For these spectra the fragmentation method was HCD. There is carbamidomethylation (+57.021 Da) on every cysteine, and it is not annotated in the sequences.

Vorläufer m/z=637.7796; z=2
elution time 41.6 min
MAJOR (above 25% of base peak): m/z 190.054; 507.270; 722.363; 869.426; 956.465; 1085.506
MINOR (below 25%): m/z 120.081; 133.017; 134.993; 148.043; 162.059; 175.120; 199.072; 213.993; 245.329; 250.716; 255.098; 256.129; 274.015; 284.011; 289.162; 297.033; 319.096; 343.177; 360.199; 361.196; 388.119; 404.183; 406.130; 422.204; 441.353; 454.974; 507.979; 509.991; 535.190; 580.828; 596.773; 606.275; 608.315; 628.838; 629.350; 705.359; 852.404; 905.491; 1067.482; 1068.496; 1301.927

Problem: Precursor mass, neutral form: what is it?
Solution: Evaluating 2 × (m/z − 1.00728) gives 1273.545 Da.

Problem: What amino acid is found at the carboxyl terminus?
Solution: R, arginine.

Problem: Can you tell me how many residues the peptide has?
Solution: 10 residues long.

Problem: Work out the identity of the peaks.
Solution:
120.081  F immonium
162.059  a1
175.120  y1
190.054  b1
255.098  b2-CH4SO
289.162  y2
319.096  b2
343.177  y3-NH3
360.199  y3
388.119  b3-H2O
406.130  b3
507.270  y4
535.190  b4-H2O
608.315  y5
722.363  y6
852.404  y7-NH3
869.426  y7
956.465  y8
1067.482  y9-H2O
1068.496  y9-NH3
1085.506  y9

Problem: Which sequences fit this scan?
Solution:
1. [Acetyl]-M[Oxidation]ESFNTFANR (prob. 0.99)